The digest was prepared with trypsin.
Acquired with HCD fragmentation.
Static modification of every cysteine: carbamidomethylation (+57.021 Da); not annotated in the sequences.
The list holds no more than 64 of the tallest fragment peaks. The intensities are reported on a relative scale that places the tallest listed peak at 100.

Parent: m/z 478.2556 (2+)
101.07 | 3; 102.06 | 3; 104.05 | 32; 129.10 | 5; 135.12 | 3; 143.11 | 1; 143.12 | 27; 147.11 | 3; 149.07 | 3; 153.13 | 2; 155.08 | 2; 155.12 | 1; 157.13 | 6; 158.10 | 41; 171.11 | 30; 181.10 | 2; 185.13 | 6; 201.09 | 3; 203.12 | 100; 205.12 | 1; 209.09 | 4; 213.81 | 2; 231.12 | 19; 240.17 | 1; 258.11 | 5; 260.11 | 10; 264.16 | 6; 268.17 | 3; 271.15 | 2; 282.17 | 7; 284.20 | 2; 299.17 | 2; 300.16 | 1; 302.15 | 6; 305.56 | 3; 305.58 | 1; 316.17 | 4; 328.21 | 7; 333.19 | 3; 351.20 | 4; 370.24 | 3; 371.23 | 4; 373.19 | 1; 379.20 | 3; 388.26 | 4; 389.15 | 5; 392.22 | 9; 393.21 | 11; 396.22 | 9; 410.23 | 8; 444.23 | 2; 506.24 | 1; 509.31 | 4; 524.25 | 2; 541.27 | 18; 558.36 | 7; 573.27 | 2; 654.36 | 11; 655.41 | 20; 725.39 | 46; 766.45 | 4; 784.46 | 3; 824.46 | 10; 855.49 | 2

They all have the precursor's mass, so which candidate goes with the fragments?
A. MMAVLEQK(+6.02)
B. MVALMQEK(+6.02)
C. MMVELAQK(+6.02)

Candidate B. Ion types: b and y; matched: 3 for A, 9 for B and 2 for C.

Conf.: 0.99
Ions assigned:
ion	m/z
Imm-Q	101.07
Imm-E	102.06
Imm-M	104.05
y1-H2O	135.12
internal-VA-CO	143.12
y1	153.13
internal-AL-CO	157.13
internal-VA	171.11
internal-AL	185.13
a2	203.12
b2	231.12
internal-QE	258.11
internal-MQ	260.11
y2-H2O	264.16
y2	282.17
internal-VAL	284.20
b3	302.15
internal-ALM	316.17
internal-LMQ	373.19
internal-MQE	389.15
y3-H2O	392.22
y3-NH3	393.21
y3	410.23
internal-ALMQ	444.23
y4-NH3	524.25
y4	541.27
y5	654.36
y6	725.39
y7	824.46